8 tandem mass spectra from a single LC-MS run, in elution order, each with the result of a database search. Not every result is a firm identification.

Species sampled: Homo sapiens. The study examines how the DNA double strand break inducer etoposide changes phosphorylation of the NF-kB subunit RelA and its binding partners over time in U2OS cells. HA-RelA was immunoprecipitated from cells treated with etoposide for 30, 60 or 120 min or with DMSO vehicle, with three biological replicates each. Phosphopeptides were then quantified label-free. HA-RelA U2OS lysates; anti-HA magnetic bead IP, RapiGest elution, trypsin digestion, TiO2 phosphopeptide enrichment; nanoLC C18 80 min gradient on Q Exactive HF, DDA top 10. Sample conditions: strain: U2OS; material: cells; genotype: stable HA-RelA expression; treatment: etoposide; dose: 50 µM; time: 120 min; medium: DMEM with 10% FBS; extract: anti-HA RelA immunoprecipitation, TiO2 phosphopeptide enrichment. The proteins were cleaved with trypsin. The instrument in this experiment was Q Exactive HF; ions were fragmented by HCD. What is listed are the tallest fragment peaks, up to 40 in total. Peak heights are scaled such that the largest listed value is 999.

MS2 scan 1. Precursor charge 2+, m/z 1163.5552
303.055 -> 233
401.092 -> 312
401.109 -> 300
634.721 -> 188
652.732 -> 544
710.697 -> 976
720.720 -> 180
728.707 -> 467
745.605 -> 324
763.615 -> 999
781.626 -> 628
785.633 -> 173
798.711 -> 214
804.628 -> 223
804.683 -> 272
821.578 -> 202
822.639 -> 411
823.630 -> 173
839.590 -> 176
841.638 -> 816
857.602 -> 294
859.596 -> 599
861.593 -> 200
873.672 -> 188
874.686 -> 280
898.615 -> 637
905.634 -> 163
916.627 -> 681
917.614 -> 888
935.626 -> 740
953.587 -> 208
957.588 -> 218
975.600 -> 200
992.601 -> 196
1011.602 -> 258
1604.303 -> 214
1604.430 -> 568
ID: none found

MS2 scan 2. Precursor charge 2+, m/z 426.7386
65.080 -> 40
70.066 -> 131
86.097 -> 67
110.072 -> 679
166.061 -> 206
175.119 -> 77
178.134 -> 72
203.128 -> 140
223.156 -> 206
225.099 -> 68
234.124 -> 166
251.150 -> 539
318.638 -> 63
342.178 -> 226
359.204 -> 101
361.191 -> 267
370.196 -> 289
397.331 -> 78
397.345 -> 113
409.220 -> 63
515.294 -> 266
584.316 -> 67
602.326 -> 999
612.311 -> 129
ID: LHSGVPSR
Reliability: fairly high, 95%
Lower-ranked matches: none close
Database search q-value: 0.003
Fragment ions: 602.326 = y6+, 110.072 = immonium H, 251.150 = b2+, 370.196 = y7++, 361.191 = y7-H2O++, 515.294 = y5+, 342.178 = y3-NH3+, 223.156 = a2+, 70.066 = immonium P, 359.204 = y3+, 175.119 = y1+, 225.099 = HS internal, 584.316 = y6-H2O+, 86.097 = immonium L/I

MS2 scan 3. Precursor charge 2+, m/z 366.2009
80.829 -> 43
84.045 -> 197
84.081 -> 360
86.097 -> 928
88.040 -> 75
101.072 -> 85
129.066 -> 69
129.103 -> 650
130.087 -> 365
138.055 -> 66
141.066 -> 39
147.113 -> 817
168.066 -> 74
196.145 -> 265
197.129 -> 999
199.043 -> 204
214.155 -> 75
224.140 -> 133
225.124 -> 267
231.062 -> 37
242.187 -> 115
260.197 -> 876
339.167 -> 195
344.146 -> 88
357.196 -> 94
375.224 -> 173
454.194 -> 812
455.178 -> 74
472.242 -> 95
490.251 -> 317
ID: unidentified

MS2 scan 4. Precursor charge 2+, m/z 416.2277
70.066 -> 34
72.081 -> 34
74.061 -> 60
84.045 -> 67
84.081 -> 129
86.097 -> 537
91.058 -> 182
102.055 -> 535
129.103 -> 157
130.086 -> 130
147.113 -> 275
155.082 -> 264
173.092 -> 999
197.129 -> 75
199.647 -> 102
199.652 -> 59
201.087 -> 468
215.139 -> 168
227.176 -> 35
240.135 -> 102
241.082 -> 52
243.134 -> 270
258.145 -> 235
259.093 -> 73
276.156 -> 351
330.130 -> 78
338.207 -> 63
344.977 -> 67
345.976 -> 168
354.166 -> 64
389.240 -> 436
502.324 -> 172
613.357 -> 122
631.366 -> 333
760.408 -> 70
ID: AEEILEK
Reliability: high, 98%
Lower-ranked matches: none close
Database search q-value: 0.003
Fragment ions: 173.092 = a2+, 86.097 = immonium L/I, 102.055 = immonium E, 201.087 = b2+, 389.240 = y3+, 276.156 = y2+, 631.366 = y5+, 147.113 = y1+, 243.134 = EI internal, 258.145 = y2-H2O+, 502.324 = y4+, 215.139 = EI-CO internal, 129.103 = y1-H2O+, 130.086 = y1-NH3+, 84.081 = immonium K-NH3, 613.357 = y5-H2O+, 330.130 = b3+, 259.093 = EE internal, 760.408 = y6+, 84.045 = immonium E-H2O, 241.082 = EE-H2O internal, 227.176 = IL internal

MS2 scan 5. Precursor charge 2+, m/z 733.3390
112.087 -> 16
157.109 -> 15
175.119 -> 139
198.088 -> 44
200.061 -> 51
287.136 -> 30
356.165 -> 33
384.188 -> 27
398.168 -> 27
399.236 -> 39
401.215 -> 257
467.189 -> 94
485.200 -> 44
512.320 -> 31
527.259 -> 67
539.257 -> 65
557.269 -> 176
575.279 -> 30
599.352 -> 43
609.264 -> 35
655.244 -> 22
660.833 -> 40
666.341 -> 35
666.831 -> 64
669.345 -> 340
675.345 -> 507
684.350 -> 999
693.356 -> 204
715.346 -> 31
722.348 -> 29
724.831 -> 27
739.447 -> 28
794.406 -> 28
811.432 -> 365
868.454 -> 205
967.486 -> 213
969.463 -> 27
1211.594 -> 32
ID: RLEISPDSS[Phospho]PER
Reliability: fairly high, 90%
Lower-ranked matches: RLEISPDS[Phospho]SPER [very low, 5%]
Taxon: Homo sapiens
Fragment ions for the first candidate: 684.350 = precursor-H3PO4++, 811.432 = b7+, 401.215 = y3+, 967.486 = b9-H3PO4+, 557.269 = y5-H3PO4+, 175.119 = y1+, 599.352 = b5+, 399.236 = b3+, 1211.594 = y11-H3PO4+, 512.320 = b4+, 287.136 = y2-NH3+, 794.406 = b7-NH3+, 724.831 = precursor-NH3++, 969.463 = y9-H3PO4+, 384.188 = y3-NH3+, 655.244 = y5+, 112.087 = immonium R-NH3, 157.109 = y1-H2O+

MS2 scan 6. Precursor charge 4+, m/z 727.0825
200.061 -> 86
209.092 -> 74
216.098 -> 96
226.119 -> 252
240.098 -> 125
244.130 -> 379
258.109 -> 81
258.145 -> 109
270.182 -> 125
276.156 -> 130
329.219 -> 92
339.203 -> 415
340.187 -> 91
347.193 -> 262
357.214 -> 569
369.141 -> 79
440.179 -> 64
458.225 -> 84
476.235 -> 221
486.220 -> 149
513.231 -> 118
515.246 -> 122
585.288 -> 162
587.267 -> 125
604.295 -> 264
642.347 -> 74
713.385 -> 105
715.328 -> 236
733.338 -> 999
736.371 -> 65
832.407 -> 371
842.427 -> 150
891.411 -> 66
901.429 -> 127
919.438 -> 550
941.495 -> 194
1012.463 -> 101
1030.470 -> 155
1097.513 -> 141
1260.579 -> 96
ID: DKLPSTAEVKEDSAYGS[Phospho]QSVEQEAEK
Reliability: low, 50%
Lower-ranked matches: DKLPSTAEVKEDS[Phospho]AYGSQSVEQEAEK [very low, 35%]; DKLPSTAEVKEDSAY[Phospho]GSQSVEQEAEK [very low, 15%]
Taxon: Homo sapiens
Fragment ions for the first candidate: 733.338 = y6+, 357.214 = b3+, 919.438 = y8+, 339.203 = b3-H2O+, 244.130 = b2+, 832.407 = y7+, 604.295 = y5+, 347.193 = y3+, 226.119 = b2-H2O+, 715.328 = y6-H2O+, 476.235 = y4+, 941.495 = b9+, 585.288 = PSTAEV internal, 1030.470 = y9-NH3+, 842.427 = b8+, 486.220 = VEQE internal, 276.156 = y2+, 901.429 = y8-H2O+, 240.098 = EQ-H2O internal, 587.267 = y5-NH3+, 515.246 = y9-H2O++, 258.145 = y2-H2O+, 713.385 = b7+, 216.098 = QS internal, 329.219 = a3+, 340.187 = b3-NH3+, 458.225 = y4-H2O+, 258.109 = EQ internal, 642.347 = b6+, 736.371 = b14++

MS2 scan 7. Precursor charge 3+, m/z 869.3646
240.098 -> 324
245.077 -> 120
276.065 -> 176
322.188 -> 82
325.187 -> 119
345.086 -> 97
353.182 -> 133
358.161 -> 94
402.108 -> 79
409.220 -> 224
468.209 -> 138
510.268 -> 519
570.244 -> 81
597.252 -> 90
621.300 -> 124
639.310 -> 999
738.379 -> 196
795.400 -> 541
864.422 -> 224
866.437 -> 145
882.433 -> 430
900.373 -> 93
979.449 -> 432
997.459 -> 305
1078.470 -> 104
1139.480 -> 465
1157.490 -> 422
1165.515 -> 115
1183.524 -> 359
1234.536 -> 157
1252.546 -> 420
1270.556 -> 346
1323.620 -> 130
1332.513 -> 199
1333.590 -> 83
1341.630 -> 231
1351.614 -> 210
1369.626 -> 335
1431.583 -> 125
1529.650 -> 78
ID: [Gln->pyro-Glu]-QQIDELRDSDS[Phospho]VC[Carbamidomethyl]DSGVETSFR
Reliability: low, 50%
Lower-ranked matches: [Gln->pyro-Glu]-QQIDELRDSDSVC[Carbamidomethyl]DS[Phospho]GVETSFR [very low, 35%]; [Gln->pyro-Glu]-QQIDELRDS[Phospho]DSVC[Carbamidomethyl]DSGVETSFR [very low, 15%]
Taxon: Homo sapiens
Fragment ions for the first candidate: 639.310 = y5+, 795.400 = y7+, 510.268 = y4+, 1139.480 = y10-H2O+, 979.449 = y9-H2O+, 882.433 = y8+, 1157.490 = y10+, 1252.546 = b11-H3PO4+, 1183.524 = b10+, 240.098 = b2+, 997.459 = y9+, 409.220 = y3+, 864.422 = y8-H2O+, 1351.614 = b12-H3PO4+, 1332.513 = b11-H2O+, 738.379 = y6+, 276.065 = C[Carbamidomethyl]D internal, 866.437 = b7+, 468.209 = b4+, 353.182 = b3+, 1431.583 = b12-H2O+, 621.300 = y5-H2O+, 245.077 = DE internal, 325.187 = a3+, 1165.515 = b10-H2O+, 1078.470 = y19-H3PO4++, 358.161 = IDE internal, 597.252 = b5+, 322.188 = y2+, 570.244 = y10-H2O++

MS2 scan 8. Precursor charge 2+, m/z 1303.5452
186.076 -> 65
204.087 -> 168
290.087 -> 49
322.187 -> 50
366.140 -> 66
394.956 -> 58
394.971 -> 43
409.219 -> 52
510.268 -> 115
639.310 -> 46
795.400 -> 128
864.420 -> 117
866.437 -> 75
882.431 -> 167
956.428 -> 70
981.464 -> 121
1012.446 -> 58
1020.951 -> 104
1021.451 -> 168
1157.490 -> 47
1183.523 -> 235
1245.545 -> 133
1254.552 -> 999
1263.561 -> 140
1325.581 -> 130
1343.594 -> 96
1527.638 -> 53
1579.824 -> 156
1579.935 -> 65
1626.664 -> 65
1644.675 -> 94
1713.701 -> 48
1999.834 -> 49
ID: [Gln->pyro-Glu]-QQIDELRDSDS[Phospho]VC[Carbamidomethyl]DSGVETSFR
Reliability: medium, 80%
Lower-ranked matches: [Gln->pyro-Glu]-QQIDELRDSDSVC[Carbamidomethyl]DS[Phospho]GVETSFR [very low, 10%]; [Gln->pyro-Glu]-QQIDELRDS[Phospho]DSVC[Carbamidomethyl]DSGVETSFR [very low, 5%]
Taxon: Homo sapiens
Fragment ions for the first candidate: 1254.552 = precursor-H3PO4++, 1183.523 = b10+, 1021.451 = y18-H3PO4++ 13C, 882.431 = y8+, 1325.581 = y12-H3PO4+, 795.400 = y7+, 981.464 = b8+, 864.420 = y8-H2O+, 510.268 = y4+, 1020.951 = y18-H3PO4++, 866.437 = b7+, 956.428 = y17-H3PO4++, 1626.664 = b14-H3PO4+, 1527.638 = y14-H3PO4+, 409.219 = y3+, 322.187 = y2+, 1713.701 = b15-H3PO4+, 1157.490 = y10+, 639.310 = y5+